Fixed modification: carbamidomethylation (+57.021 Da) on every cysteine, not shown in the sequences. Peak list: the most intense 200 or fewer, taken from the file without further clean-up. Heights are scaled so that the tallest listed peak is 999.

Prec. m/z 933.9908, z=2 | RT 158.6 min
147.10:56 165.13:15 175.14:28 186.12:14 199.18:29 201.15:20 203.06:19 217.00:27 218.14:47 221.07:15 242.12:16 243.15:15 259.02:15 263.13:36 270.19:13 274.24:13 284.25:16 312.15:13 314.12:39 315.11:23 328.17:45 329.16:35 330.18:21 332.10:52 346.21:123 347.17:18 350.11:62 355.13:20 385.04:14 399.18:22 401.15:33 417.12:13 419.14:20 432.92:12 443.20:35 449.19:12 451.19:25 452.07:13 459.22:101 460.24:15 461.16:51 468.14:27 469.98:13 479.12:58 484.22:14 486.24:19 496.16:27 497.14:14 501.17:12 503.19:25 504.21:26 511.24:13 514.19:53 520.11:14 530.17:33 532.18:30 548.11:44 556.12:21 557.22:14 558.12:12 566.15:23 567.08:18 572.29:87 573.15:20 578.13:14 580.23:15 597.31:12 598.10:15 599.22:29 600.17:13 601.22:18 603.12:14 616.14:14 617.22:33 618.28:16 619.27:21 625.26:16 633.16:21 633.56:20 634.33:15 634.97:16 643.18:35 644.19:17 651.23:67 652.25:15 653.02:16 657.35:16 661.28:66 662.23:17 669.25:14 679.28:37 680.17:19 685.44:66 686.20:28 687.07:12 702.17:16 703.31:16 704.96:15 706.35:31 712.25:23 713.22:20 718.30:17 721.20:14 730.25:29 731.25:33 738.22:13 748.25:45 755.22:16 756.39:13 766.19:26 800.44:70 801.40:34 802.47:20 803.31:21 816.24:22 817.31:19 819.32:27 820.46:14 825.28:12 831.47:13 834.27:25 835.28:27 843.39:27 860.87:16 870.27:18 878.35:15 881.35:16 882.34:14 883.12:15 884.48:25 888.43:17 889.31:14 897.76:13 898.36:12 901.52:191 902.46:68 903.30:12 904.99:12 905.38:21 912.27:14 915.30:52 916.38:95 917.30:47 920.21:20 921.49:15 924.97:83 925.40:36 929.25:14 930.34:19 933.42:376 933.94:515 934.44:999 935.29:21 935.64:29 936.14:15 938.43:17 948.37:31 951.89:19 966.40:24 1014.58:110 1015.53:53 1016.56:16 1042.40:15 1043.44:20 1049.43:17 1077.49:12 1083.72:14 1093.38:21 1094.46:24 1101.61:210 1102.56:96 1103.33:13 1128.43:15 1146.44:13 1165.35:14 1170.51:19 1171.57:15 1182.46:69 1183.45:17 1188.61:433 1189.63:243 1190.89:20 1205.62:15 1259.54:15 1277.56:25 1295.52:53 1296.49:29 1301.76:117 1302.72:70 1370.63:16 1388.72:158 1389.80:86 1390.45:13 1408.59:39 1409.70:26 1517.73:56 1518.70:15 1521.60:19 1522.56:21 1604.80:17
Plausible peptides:
1. FN[+0.9840]SESLSSLTDILIQAK, probability 98%
Molecular formula: C82H135N19O30 | Calculated mass: 1865.9622 Da | Precursor mass error: +2.6 ppm | Explained intensity: 43% | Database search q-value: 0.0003 | Source protein: Steroid 17-alpha-hydroxylase/17,20 lyase (Cyp17a1, P27786) | Taxon: Mus musculus | Residues whose order the peaks leave open: F1-N2
Fragment matches: 147.10 y1+, 218.14 y2+, 346.21 y3+, 459.22 y4+, 572.29 y5+, 685.44 y6+, 800.44 y7+, 901.52 y8+, 1014.58 y9+, 1101.61 y10+, 1188.61 y11+, 1301.76 y12+, 1388.72 y13+, 1517.73 y14+, 1604.80 y15+, 263.13 b2+, 350.11 b3+, 479.12 b4+, 566.15 b5+, 679.28 b6+, 966.40 b9+, 1182.46 b11+, 1295.52 b12+, 1408.59 b13+, 328.17 y3-H2O+, 884.48 y8-NH3+, 332.10 b3-H2O+, 461.16 b4-H2O+, 548.11 b5-H2O+, 661.28 b6-H2O+, 748.25 b7-H2O+, 835.28 b8-H2O+, 948.37 b9-H2O+, 1049.43 b10-H2O+, 1277.56 b12-H2O+, 651.23 a6+, 924.97 precursor-H2O++, 460.24 y4+ 13C, 573.15 y5+ 13C, 680.17 b6+ 13C, 801.40 y7+ 13C, 902.46 y8+ 13C, 1015.53 y9+ 13C, 1102.56 y10+ 13C, 1183.45 b11+ 13C, 1189.63 y11+ 13C, 1296.49 b12+ 13C, 1302.72 y12+ 13C, 1389.80 y13+ 13C, 1409.70 b13+ 13C, 1518.70 y14+ 13C

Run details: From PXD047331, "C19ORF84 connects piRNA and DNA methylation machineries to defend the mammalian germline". Species: Mus musculus. The protease used was trypsin. Instrument: Orbitrap Fusion Lumos; fragmentation: HCD. MS2 resolution: low (0.5 m/z tolerance).